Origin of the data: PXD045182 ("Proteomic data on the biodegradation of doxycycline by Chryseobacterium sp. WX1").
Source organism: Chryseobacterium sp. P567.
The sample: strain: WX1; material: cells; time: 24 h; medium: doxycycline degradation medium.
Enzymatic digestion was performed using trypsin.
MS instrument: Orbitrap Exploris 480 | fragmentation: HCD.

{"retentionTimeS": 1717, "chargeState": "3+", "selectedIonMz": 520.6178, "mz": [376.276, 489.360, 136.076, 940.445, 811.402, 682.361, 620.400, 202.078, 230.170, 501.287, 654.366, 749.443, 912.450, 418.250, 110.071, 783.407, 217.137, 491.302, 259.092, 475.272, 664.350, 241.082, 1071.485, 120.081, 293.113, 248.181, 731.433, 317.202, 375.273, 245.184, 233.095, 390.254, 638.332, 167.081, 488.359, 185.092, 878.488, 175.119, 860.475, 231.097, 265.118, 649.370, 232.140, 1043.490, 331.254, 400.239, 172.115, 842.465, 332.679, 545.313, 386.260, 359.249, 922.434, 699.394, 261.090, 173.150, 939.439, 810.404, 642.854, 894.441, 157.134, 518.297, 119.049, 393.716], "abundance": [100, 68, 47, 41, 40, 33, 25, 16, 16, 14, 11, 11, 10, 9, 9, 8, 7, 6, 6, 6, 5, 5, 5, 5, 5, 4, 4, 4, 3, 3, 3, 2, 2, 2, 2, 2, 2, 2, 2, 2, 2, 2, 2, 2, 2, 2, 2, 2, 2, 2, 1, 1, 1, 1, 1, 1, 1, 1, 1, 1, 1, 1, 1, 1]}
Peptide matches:
1. (+229.16)-STTYEEMIK(+229.16) (high, 99%)
Mods: a TMT 6/10/11-plex tag on the N-terminus and a TMT 6/10/11-plex tag on K9
Molecular formula: C63[13C]8H116N12[15N]2O22S
Monoisotopic mass: 1558.8318 Da
Bond coverage: 7 of 8
Cleavage: one end was not made by the enzyme
Assignments:
mz,ion
376.276,y1
489.360,y2
136.076,imm(Y)
940.445,b6
811.402,b5
682.361,b4
620.400,y3
230.170,intact tag
501.287,b3-H2O
654.366,a4
749.443,y4
912.450,a6
418.250,b2
783.407,a5
491.302,a3
259.092,int. EE
664.350,b4-H2O
241.082,int. EE-H2O
1071.485,b7
293.113,int. YE
731.433,y4-H2O
317.202,b1
245.184,y2^2+
233.095,int. EM-CO
390.254,a2
878.488,y5
860.475,y5-H2O
231.097,int. EE-CO
265.118,int. TY
1043.490,a7
400.239,b2-H2O
359.249,y1-NH3
922.434,b6-H2O
261.090,int. EM